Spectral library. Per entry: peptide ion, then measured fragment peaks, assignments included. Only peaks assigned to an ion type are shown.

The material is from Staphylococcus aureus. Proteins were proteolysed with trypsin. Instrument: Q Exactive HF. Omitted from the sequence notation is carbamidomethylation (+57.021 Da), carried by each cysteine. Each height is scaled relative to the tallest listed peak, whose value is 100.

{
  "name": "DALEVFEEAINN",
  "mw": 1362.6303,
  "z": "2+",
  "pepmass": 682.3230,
  "productMz": [120.081, 133.061, 187.071, 300.155, 247.104, 429.198, 230.077, 159.076, 406.161, 477.198, 330.130, 314.171, 528.266, 376.186, 102.055],
  "I": [100, 40, 36, 33, 32, 32, 29, 18, 17, 16, 13, 10, 9, 9, 8],
  "annotation": ["immonium F", "y1", "b2", "b3", "y2", "b4", "y2-NH3", "a2", "int(FEE)", "int(FEEA)", "int(EEA)", "int(ALE)", "b5", "int(EVF)", "immonium E"]
}
Assignment confidence: 0.99